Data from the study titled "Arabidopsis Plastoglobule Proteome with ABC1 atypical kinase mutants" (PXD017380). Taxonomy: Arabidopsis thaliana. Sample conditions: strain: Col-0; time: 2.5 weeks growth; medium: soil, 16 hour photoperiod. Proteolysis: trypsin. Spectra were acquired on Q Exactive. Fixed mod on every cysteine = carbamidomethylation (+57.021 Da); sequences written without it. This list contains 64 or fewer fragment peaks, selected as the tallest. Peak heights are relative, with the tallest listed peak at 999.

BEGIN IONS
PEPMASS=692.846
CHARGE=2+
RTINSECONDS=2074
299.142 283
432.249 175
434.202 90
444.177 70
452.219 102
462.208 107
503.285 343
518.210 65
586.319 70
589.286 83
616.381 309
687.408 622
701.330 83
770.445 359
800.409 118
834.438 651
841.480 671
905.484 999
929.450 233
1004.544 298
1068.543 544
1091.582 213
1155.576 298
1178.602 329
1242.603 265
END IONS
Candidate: AASSYAM[+15.9949]ALADVAK
P(correct): 0.99
Elemental formula: C59H97N15O21S; Share of listed intensity explained: 78%; Bond coverage: 8 of 13; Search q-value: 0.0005; From protein: ATP synthase subunit delta, chloroplastic (ATPD, Q9SSS9); Protein positions: 51-64; Organism: Arabidopsis thaliana; Termini: one end was not made by the enzyme
What each peak is: 432.249 is y(4) | 503.285 is y(5) | 687.408 is y(7) | 770.445 is y(8)-CH4SO | 834.438 is y(8) | 841.480 is y(9)-CH4SO | 905.484 is y(9) | 1004.544 is y(10)-CH4SO | 1068.543 is y(10) | 1091.582 is y(11)-CH4SO | 1155.576 is y(11) | 1178.602 is y(12)-CH4SO | 1242.603 is y(12)